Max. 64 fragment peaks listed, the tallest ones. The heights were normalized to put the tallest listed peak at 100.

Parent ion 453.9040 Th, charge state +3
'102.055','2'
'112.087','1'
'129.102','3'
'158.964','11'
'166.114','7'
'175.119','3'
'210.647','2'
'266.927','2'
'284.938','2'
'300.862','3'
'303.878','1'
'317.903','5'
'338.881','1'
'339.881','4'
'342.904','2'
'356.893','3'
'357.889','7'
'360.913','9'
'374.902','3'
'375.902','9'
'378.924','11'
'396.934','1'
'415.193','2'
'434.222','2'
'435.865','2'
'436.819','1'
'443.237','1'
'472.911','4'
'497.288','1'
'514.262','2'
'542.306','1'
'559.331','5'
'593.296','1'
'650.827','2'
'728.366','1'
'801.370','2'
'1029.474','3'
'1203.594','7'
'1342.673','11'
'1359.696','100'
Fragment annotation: 175.119 (y1 +R), 166.114 (y2^2 +R), 559.331 (y4 +VE), 1203.594 (y10), 415.193 (b3 +REE), 514.262 (b4 +V), 801.370 (b7 +TGE), 593.296 (b10^2 +VER), 443.237 (y3-NH3), 542.306 (y4-NH3), 728.366 (y6-NH3), 1359.696 (parent), 102.055 (Imm-E), 112.087 (Imm-R-NH3)
Rank 1: REEVTGEVERR (90%)
Mods: none | Calculated mass: 1358.6902 Da | Share of listed intensity explained: 57% | Bonds covered: 6 of 10 | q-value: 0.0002

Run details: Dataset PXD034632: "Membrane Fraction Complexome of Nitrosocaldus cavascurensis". Sampled organism(s): Candidatus Nitrosocaldus cavascurensis. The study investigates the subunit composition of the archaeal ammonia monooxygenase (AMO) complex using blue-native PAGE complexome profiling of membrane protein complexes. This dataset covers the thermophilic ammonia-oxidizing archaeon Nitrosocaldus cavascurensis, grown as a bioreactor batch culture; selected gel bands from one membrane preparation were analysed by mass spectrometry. Digestion: trypsin. The experiment used Q Exactive HF as its mass spectrometer. Where isotope peaks gave a fragment's charge, it was converted to its singly charged m/z.